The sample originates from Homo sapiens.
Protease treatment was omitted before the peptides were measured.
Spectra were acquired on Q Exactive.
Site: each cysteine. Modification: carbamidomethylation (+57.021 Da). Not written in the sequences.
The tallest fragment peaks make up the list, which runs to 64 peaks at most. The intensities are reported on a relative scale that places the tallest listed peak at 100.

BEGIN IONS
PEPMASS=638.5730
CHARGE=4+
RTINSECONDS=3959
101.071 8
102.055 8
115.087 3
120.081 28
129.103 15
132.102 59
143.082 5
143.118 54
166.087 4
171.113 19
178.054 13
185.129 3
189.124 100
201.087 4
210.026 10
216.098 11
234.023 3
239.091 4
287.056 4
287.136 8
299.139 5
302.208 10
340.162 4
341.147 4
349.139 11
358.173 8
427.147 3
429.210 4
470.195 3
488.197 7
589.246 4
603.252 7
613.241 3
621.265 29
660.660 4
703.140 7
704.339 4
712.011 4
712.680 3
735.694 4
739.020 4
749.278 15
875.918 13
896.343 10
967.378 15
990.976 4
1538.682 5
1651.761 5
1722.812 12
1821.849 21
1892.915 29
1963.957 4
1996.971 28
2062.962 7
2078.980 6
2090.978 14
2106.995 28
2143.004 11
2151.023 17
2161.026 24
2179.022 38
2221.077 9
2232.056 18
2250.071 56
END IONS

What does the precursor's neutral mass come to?
It comes to 2550.263 Da, via (m/z − 1.00728) × 4.

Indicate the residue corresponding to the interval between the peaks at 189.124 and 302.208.
The peaks are 113.084 apart, matching leucine or isoleucine (L/I) with residue mass 113.084.

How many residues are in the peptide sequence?
Residues: 24.

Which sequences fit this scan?
  DDKETCFAEEGKKLVAASQAALGL, 99%

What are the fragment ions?
189.124 [y2]; 132.102 [y1]; 2250.071 [b21]; 2179.022 [b20]; 1892.915 [b17]; 120.081 [Imm-F]; 2161.026 [b20-H2O]; 1821.849 [b16]; 171.113 [y2-H2O]; 2232.056 [b21-H2O]; 967.378 [b8]; 749.278 [b6]; 2090.978 [b19-NH3]; 875.918 [b15 2+]; 216.098 [internal SQ]; 302.208 [y3]; 896.343 [b7]; 287.136 [internal ASQ]; 358.173 [internal AASQ]; 102.055 [Imm-E]; 101.071 [Imm-Q]; 488.197 [b4]; 143.082 [internal AA]; 1651.761 [b14]; 1538.682 [b13]; 341.147 [b3-H2O]; 589.246 [b5]; 660.660 [b18 3+]; 201.087 [internal AE]; 470.195 [b4-H2O]; 115.087 [internal AA-CO]; 613.241 [b10 2+]; 185.129 [internal AL]